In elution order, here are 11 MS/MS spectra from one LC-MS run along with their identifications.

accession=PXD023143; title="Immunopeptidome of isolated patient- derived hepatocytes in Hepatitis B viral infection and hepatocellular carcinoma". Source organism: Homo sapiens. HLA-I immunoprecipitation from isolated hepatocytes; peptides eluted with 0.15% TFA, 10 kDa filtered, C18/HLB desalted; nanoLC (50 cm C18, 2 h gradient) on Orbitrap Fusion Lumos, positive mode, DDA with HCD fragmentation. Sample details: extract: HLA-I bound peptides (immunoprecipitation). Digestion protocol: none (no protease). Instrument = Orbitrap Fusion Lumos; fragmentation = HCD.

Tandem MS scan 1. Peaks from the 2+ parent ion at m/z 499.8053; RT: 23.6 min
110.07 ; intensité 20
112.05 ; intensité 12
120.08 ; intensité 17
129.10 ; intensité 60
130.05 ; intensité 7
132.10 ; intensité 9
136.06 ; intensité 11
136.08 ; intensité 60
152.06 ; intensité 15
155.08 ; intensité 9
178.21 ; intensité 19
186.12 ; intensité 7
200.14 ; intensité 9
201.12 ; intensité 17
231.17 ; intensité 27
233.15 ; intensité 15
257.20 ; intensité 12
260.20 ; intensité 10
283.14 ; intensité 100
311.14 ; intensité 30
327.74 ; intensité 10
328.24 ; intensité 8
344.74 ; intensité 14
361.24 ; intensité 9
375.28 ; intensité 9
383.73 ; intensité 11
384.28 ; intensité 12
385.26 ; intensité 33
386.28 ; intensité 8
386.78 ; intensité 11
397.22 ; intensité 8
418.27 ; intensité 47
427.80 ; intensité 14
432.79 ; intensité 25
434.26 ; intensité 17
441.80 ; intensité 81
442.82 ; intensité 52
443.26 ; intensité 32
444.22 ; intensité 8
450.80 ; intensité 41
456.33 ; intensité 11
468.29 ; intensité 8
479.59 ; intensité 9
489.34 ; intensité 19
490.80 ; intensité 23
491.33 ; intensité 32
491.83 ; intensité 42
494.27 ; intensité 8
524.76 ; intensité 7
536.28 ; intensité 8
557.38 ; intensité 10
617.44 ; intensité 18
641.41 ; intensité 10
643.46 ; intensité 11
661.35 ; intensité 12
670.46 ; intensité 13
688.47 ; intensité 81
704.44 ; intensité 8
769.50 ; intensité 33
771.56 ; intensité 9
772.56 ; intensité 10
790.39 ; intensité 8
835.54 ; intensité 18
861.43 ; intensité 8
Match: YFAKKKTL
Reliability: 99%
Also possible: none found
Formula: C49H79N11O11; Protein: Nuclear pore complex protein Nup133 (NUP133, Q8WUM0); Residues: 963-970; Species: Homo sapiens; Order not shown by the fragments: none
Assigned peaks:
imm F: 120.08
y1: 132.10
imm Y: 136.08
y2: 233.15
a2: 283.14
b2: 311.14
int(AKK): 328.24
y6 2+: 344.74
y3: 361.24
b6 2+: 383.73
y7 2+: 418.27
b7 2+: 434.26
int(AKKK): 456.33
y4: 489.34
precursor-H2O 2+: 490.80
y5: 617.44
y6-H2O: 670.46
y6: 688.47
y7: 835.54

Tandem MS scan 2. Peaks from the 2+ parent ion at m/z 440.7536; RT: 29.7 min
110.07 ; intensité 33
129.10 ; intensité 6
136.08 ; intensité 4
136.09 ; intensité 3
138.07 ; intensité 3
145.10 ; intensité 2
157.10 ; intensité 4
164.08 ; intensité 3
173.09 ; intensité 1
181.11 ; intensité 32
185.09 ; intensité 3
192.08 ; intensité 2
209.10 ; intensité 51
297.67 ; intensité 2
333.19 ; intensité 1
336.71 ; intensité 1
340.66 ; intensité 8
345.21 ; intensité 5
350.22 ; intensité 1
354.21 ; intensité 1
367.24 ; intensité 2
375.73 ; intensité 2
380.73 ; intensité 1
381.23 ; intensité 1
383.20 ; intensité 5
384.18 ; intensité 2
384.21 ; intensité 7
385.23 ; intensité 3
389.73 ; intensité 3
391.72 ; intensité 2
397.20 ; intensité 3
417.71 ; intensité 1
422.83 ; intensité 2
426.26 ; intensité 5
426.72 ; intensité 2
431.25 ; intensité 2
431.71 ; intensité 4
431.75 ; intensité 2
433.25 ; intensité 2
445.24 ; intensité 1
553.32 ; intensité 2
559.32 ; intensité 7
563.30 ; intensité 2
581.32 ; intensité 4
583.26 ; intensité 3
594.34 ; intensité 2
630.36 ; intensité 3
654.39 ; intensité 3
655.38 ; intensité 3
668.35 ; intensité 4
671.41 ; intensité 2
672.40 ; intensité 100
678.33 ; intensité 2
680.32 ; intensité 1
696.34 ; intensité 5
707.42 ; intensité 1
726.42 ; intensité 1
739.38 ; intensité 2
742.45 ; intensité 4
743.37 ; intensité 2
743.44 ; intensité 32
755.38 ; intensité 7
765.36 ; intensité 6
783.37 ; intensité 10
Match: HAPIRSSL
Reliability: 90%
Also possible: none found
Formula: C38H65N13O11; Protein: E3 ubiquitin-protein ligase MYCBP2 (MYCBP2, O75592); Residues: 3065-3072; Species: Homo sapiens; Order not shown by the fragments: P3-L8
Assigned peaks:
imm H: 110.07
a2: 181.11
b2: 209.10
y6 2+: 336.71
int(PIR): 367.24
precursor-H2O 2+: 431.75
y4-NH3: 445.24
y6-H2O: 654.39
y6-NH3: 655.38
y6: 672.40
y7-NH3: 726.42
y7: 743.44

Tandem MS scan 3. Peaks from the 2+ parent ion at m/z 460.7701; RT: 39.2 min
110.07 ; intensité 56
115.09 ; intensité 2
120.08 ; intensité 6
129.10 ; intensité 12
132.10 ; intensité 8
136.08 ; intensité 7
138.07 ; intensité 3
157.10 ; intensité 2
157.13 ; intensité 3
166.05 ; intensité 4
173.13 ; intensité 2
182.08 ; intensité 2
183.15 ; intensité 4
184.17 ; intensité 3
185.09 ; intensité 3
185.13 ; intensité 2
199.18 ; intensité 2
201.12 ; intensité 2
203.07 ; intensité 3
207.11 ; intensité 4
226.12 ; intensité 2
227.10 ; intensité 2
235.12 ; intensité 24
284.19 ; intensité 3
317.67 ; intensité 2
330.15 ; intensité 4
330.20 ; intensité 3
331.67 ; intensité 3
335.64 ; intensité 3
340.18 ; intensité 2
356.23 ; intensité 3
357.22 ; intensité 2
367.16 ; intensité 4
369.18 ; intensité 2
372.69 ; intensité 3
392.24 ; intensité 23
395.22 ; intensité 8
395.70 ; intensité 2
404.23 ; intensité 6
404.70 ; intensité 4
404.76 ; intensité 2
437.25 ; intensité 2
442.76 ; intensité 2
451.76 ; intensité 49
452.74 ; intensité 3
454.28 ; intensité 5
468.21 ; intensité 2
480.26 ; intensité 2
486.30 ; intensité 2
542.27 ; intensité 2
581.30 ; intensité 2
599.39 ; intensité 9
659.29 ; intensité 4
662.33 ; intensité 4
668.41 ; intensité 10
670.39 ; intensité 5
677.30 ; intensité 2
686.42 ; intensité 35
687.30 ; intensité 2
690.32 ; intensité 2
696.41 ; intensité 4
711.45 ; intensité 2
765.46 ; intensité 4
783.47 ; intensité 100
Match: HPSIRPTL
Reliability: 99%
Also possible: none found
Formula: C41H69N13O11; Protein: Electron transfer flavoprotein-ubiquinone oxidoreductase, mitochondrial (ETFDH, Q16134); Residues: 346-353; Species: Homo sapiens; Order not shown by the fragments: P6-T7
Assigned peaks:
imm H: 110.07
y1: 132.10
int(PS-CO): 157.10
int(SI-CO): 173.13
int(PS): 185.09
int(SI): 201.12
b2: 235.12
y3: 330.20
int(SIR): 357.22
y7 2+: 392.24
b7 2+: 395.22
precursor-H2O 2+: 451.76
int(PSIR): 454.28
y4: 486.30
y5: 599.39
y6-H2O: 668.41
y6: 686.42
y7-H2O: 765.46
y7: 783.47

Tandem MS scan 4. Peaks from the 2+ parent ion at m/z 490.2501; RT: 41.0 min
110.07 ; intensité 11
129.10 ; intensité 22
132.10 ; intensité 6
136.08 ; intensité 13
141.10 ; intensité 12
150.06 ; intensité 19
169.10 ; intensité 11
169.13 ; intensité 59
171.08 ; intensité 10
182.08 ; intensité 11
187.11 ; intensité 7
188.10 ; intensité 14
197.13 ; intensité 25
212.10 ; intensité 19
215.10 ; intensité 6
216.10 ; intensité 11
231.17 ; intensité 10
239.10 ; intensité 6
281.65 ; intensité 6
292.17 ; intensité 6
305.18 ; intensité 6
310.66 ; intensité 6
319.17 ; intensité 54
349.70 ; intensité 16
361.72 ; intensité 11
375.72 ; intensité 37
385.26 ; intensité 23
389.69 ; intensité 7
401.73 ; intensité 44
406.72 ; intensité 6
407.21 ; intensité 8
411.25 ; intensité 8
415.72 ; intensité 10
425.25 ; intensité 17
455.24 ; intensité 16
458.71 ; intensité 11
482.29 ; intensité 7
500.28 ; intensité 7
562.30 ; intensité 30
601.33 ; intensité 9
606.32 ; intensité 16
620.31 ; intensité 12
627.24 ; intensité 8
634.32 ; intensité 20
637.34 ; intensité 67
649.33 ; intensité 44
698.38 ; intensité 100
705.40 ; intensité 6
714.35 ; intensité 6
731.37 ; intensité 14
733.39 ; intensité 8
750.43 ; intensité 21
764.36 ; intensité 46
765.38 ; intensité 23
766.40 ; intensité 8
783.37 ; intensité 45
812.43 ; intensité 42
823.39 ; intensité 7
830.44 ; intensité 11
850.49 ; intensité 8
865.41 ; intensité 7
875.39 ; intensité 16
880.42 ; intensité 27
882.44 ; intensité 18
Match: PVYKENVM
Reliability: 98%
Also possible: none found
Formula: C44H70N10O13S; Protein: UDP-glucuronosyltransferase 2B15 (UGT2B15, P54855); Residues: 437-444; Species: Homo sapiens; Order not shown by the fragments: K4-N6
Assigned peaks:
imm Y: 136.08
y1: 150.06
a2: 169.13
b2: 197.13
y5 2+: 310.66
b7-H2O 2+: 406.72
b7-NH3 2+: 407.21
b7 2+: 415.72
y5: 620.31
b6-NH3: 714.35
b6: 731.37
y6: 783.37
b7-H2O: 812.43
b7: 830.44
y7-NH3: 865.41
y7: 882.44

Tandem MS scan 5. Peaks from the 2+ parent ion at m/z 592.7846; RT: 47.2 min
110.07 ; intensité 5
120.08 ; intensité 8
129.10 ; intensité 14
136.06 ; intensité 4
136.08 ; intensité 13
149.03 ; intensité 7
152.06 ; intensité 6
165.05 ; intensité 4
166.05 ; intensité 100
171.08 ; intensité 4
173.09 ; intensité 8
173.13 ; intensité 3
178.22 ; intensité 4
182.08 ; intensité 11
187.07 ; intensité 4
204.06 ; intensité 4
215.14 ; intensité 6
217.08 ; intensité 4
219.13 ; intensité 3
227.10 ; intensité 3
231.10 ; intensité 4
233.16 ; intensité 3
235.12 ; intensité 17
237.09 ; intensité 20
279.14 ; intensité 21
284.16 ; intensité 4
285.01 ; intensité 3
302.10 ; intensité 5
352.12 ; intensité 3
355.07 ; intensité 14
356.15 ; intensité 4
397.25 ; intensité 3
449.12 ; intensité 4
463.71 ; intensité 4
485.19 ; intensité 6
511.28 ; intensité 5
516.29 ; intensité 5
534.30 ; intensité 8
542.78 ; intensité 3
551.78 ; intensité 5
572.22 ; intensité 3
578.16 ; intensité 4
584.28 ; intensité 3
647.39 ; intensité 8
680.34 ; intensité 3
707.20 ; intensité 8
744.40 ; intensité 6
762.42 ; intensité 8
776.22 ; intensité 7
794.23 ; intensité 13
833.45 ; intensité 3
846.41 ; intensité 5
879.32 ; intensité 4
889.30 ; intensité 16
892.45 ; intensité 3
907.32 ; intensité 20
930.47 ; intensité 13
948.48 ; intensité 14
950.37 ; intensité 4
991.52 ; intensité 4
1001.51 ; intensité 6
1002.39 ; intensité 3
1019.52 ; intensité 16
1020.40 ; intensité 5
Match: HPSVIIDADAM[+15.9949]
Reliability: 99%
Also possible: none found
Formula: C50H81N13O18S; Protein: E3 ubiquitin-protein ligase UBR5 (UBR5, O95071); Residues: 260-270; Species: Homo sapiens; Order not shown by the fragments: H1-P2, S3-I5
Assigned peaks:
imm H: 110.07
y1: 166.05
y2-CH4SO: 173.09
int(DA): 187.07
b2: 235.12
y2: 237.09
int(PSV): 284.16
int(DAD): 302.10
y3: 352.12
int(PSVI): 397.25
b5-H2O: 516.29
b5: 534.30
b6: 647.39
b7-H2O: 744.40
b7: 762.42
b8: 833.45
b9-H2O: 930.47
b9: 948.48
a10: 991.52
b10-H2O: 1001.51
b10: 1019.52

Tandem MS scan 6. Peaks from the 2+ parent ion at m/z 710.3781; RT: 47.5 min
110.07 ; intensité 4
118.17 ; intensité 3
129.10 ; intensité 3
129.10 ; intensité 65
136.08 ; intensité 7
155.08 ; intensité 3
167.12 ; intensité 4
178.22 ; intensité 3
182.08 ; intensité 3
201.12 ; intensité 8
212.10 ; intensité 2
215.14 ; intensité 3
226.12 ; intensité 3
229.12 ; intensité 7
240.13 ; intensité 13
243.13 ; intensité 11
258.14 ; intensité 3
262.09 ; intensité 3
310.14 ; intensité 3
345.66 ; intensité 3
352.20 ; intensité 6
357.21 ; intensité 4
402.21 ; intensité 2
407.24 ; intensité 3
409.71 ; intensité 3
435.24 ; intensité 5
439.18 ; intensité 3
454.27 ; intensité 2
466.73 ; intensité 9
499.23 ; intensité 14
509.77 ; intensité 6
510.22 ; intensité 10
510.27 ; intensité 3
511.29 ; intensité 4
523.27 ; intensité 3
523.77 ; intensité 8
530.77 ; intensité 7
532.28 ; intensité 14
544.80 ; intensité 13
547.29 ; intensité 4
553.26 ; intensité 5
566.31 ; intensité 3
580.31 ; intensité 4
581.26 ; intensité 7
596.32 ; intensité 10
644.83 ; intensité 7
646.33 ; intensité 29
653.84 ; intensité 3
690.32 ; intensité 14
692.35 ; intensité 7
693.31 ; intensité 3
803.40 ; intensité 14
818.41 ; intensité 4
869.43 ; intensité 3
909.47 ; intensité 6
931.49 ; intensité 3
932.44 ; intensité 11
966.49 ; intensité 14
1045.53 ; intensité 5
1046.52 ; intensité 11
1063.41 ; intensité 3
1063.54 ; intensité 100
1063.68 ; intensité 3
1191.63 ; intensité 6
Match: VEKPPQTEHIEL
Reliability: 99%
Also possible: none found
Formula: C63H102N16O21; Protein: Liver carboxylesterase 1 (CES1, P23141); Residues: 556-567; Species: Homo sapiens; Order not shown by the fragments: V1-E2, Q6-E8
Assigned peaks:
imm H: 110.07
a2: 201.12
int(PQ): 226.12
b2: 229.12
int(EK-H2O): 240.13
y2-H2O: 243.13
int(EK): 258.14
b3: 357.21
b4: 454.27
y4: 511.29
y9-H2O 2+: 523.27
b9 2+: 523.77
y9 2+: 532.28
int(PPQTE): 553.26
b10 2+: 580.31
y10 2+: 596.32
b11 2+: 644.83
int(PPQTEH): 690.32
y7: 869.43
b8: 909.47
y8: 966.49
y9-H2O: 1045.53
b9: 1046.52
y9: 1063.54
y10: 1191.63

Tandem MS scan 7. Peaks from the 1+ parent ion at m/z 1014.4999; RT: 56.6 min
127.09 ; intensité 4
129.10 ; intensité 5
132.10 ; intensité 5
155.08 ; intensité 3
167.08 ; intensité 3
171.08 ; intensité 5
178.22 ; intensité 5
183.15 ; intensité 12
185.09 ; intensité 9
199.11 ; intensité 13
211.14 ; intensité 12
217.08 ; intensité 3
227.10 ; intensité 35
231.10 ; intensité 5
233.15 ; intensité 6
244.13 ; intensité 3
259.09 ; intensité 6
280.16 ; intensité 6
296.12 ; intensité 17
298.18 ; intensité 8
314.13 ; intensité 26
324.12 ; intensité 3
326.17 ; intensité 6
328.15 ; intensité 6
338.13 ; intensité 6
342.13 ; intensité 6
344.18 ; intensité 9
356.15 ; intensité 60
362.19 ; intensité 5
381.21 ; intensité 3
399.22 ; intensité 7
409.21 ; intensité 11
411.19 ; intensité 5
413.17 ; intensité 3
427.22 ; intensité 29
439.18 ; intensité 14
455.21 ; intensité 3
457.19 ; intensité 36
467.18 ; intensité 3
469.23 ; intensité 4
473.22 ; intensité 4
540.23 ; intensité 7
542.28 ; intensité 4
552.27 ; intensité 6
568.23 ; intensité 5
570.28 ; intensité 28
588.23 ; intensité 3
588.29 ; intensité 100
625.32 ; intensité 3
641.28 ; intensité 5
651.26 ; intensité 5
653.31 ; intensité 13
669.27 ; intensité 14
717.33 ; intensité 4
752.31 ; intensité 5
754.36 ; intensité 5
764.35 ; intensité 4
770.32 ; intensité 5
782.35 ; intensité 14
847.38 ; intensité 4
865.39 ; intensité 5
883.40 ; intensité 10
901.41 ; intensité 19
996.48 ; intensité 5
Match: LPSEPEETL
Reliability: 99%
Also possible: none found
Formula: C44H71N9O18; Protein: Reticulophagy regulator 2 (RETREG2, Q8NC44); Residues: 345-353; Species: Homo sapiens; Order not shown by the fragments: P5-E6
Assigned peaks:
y1: 132.10
int(PS-H2O): 167.08
a2: 183.15
int(PS): 185.09
int(EP-CO): 199.11
b2: 211.14
int(SE): 217.08
int(EP): 227.10
int(ET): 231.10
y2: 233.15
int(EE): 259.09
int(PSE-H2O): 296.12
b3: 298.18
int(PSE): 314.13
int(EPE-H2O): 338.13
y3-H2O: 344.18
int(EPE): 356.15
y3: 362.19
a4: 399.22
b4-H2O: 409.21
int(PSEP): 411.19
b4: 427.22
int(PEET): 457.19
y4-H2O: 473.22
int(PSEPE): 540.23
y5-H2O: 570.28
y5: 588.29
a6: 625.32
b6: 653.31
int(PSEPEE): 669.27
y6: 717.33
a7: 754.36
b7-H2O: 764.35
b7: 782.35
b8-H2O: 865.39
b8: 883.40
y8: 901.41

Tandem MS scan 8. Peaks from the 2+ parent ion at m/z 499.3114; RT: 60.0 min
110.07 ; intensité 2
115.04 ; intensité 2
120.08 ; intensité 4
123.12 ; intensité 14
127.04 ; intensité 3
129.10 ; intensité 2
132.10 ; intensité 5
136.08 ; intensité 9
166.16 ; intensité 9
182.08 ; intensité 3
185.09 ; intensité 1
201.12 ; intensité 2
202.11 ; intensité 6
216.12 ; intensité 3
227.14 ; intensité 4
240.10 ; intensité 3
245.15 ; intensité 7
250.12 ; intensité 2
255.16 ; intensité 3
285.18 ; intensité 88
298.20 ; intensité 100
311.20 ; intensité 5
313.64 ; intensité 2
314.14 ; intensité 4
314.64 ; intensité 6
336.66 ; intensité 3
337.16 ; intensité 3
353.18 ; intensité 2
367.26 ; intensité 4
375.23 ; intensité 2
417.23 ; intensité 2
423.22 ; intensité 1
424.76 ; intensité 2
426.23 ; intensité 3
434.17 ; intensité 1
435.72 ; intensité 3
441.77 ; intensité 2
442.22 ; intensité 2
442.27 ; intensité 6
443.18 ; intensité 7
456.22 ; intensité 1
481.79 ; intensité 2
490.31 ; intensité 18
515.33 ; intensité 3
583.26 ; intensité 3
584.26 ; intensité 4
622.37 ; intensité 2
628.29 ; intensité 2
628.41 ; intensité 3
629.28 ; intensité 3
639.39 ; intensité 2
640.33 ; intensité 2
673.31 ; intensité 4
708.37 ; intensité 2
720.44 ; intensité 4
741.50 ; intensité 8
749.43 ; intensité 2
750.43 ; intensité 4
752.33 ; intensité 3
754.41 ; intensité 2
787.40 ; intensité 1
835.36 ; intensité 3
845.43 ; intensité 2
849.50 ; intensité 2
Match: QQLLRQVL
Reliability: 90%
Also possible: none found
Formula: C44H80N14O12; Protein: Epithelial splicing regulatory protein 2 (ESRP2, Q9H6T0); Residues: 133-140; Species: Homo sapiens; Order not shown by the fragments: Q6-V7
Assigned peaks:
y1: 132.10
b2-NH3: 240.10
b5-H2O 2+: 311.20
b3-NH3: 353.18
b6-H2O 2+: 375.23
b7-H2O 2+: 424.76
precursor-H2O 2+: 490.31
y4: 515.33
b5-NH3: 622.37
y5: 628.41
b5: 639.39
y6: 741.50
b6-NH3: 750.43
b7-NH3: 849.50

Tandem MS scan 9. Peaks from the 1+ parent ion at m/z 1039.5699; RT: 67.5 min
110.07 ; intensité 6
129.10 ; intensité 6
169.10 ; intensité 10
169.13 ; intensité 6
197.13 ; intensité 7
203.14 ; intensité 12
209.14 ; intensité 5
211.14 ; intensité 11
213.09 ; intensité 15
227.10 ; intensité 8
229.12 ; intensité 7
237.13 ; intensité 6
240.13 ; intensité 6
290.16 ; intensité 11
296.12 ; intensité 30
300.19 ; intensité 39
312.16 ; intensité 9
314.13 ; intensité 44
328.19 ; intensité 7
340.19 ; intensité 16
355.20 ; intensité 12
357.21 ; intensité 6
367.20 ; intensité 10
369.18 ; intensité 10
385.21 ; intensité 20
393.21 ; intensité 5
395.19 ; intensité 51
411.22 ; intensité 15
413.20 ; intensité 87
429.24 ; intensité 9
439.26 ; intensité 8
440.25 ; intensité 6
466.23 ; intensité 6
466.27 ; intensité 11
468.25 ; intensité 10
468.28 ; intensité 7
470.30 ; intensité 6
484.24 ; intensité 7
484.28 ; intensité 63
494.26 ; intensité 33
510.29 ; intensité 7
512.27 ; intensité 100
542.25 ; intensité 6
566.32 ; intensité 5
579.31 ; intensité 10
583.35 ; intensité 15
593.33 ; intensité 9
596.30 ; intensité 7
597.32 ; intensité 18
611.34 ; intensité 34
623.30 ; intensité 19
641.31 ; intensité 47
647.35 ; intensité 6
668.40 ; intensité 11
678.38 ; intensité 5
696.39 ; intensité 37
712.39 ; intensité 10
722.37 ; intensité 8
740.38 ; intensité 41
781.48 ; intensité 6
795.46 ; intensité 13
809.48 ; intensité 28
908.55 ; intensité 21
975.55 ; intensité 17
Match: VPDTVVEPAL
Reliability: 99%
Also possible: none found
Formula: C47H78N10O16; Protein: Villin-1 (VIL1, P09327); Residues: 240-249; Species: Homo sapiens; Order not shown by the fragments: V1-P2, A9-L10
Assigned peaks:
a2: 169.13
b2: 197.13
y2: 203.14
int(PDT-H2O): 296.12
y3: 300.19
b3: 312.16
int(PDT): 314.13
int(VVE): 328.19
a4: 385.21
y4-H2O: 411.22
b4: 413.20
y4: 429.24
a5: 484.28
b5-H2O: 494.26
y5-H2O: 510.29
b5: 512.27
b6-H2O: 593.33
b6: 611.34
int(PDTVVE): 641.31
a7: 712.39
b7-H2O: 722.37
b7: 740.38

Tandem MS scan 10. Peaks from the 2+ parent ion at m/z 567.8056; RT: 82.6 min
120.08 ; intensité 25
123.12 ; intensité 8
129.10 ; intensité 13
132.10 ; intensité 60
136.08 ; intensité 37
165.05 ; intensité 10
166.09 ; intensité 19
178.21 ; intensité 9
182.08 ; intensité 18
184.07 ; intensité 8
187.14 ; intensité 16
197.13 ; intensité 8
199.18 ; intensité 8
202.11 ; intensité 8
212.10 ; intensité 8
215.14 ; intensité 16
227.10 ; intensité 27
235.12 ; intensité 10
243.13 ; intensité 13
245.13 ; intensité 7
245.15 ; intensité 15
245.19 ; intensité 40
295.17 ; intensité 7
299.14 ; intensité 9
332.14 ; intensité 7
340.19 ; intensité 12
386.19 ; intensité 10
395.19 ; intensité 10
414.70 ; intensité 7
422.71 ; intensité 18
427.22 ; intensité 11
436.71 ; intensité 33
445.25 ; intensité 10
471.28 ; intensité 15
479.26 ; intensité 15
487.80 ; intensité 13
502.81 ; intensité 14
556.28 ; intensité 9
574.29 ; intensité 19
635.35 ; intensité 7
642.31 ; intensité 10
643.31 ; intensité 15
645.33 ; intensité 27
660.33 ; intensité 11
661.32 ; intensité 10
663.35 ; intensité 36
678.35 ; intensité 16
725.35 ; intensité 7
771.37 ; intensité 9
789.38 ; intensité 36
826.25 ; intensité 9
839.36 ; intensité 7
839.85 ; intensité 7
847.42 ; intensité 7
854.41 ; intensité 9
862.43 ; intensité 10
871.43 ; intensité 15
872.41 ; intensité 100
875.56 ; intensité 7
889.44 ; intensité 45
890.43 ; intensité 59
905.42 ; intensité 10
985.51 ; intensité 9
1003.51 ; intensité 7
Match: FPLSESQTLL
Reliability: 98%
Also possible: none found
Formula: C52H83N11O17; Order not shown by the fragments: F1-P2, L3-S4
Assigned peaks:
imm F: 120.08
y1: 132.10
b2: 245.13
y2: 245.19
int(PLSE): 427.22
b4: 445.25
b5-H2O: 556.28
b5: 574.29
int(PLSESQ): 642.31
b6-H2O: 643.31
b6: 661.32
b7-H2O: 771.37
b7: 789.38
a8: 862.43
b8-H2O: 872.41
b8: 890.43
b9-H2O: 985.51
b9: 1003.51

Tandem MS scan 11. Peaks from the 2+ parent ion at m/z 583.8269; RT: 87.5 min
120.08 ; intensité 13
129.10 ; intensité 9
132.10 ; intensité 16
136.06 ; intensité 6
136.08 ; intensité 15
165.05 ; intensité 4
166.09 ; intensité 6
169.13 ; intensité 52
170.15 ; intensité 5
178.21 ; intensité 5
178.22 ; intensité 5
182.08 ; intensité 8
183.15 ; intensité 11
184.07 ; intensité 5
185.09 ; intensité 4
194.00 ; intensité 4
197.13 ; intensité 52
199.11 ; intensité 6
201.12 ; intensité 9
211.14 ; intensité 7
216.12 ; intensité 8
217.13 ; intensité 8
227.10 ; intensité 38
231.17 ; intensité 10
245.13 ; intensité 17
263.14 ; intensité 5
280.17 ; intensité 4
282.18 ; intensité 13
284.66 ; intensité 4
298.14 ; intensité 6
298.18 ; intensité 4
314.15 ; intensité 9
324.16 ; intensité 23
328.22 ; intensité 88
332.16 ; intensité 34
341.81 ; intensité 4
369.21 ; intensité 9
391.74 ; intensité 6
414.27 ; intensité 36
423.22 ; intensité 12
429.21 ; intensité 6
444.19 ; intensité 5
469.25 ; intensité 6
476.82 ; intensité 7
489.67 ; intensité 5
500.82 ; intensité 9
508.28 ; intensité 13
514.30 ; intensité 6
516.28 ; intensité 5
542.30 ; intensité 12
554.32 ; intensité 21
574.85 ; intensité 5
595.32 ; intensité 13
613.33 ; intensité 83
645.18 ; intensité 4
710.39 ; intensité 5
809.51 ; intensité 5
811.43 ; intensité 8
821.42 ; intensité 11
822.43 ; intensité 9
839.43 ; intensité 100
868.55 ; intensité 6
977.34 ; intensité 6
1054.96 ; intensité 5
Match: PFSPLAPEPVL
Reliability: 99%
Also possible: none found
Formula: C57H87N11O15; Protein: Bombesin receptor-activated protein C6orf89 (C6orf89, Q6UWU4); Residues: 81-91; Species: Homo sapiens; Order not shown by the fragments: P1-F2
Assigned peaks:
imm F: 120.08
y1: 132.10
int(PV-CO): 169.13
int(PL-CO): 183.15
int(SP): 185.09
int(PV): 197.13
int(PE-CO): 199.11
int(PL): 211.14
a2: 217.13
int(PE): 227.10
y2: 231.17
b2: 245.13
int(SPL-H2O): 280.17
int(PLA): 282.18
int(APE): 298.14
int(SPL): 298.18
b3-H2O: 314.15
int(PEP): 324.16
y3: 328.22
b3: 332.16
int(SPLA): 369.21
int(PEPV): 423.22
b4: 429.21
int(PLAPE): 508.28
a5: 514.30
b5: 542.30
y5: 554.32
b6-H2O: 595.32
b6: 613.33
b7: 710.39
a8: 811.43
b8-H2O: 821.42
b8: 839.43